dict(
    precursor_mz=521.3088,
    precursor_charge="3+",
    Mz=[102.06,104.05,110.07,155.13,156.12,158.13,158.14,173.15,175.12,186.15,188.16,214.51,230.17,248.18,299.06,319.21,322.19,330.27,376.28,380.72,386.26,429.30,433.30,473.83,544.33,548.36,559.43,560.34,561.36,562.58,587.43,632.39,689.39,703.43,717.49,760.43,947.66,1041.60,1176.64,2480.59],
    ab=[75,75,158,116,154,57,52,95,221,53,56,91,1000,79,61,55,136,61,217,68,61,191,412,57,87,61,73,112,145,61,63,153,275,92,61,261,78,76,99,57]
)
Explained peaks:
y1+ +K(tmt) 376.28
y2+ +G 433.30
y3+ +Q 561.36
y4+ +A 632.39
y5+ +A 703.43
b2+ +K(tmt)A 429.30
b3+ +M 560.34
b4+ +E 689.39
b5+ +A 760.43
b5++ 380.72
y3-NH3+ 544.33
a1+ 330.27
E immonium 102.06
M immonium 104.05
cleaved tag 230.17
Likeliest peptide: K(tmt)AMEAVAAQGK(tmt)
Probability: 0.90
Competing matches: (tmt)-KAMEAVAAQGK(tmt), probability 0.05
Localization is not certain.
Mods: a TMT 6/10/11-plex tag on K1 and a TMT 6/10/11-plex tag on K11
Chemical formula: C62[13C]8H122N16[15N]2O19S
Theoretical neutral mass: 1560.9063 Da
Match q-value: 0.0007
Observed mass: 1560.905 Da

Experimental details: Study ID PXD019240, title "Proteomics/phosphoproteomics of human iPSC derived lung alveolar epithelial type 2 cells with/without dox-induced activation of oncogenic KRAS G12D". Sample: Homo sapiens. Recorded for this sample: strain: iPSC line with NKX2-1 GFP and SFTPC tdTomato reporters; material: iPSC-derived alveolar epithelial type 2 cells; genotype: doxycycline-inducible KRAS G12D in AAVS1; extract: whole proteome; tmt mix: doxycycline vs vehicle. Cleavage enzyme: trypsin. Measurements were performed with Q Exactive HF-X as the instrument. Processing: isotope clusters collapsed and converted to charge 1; other peaks left as measured.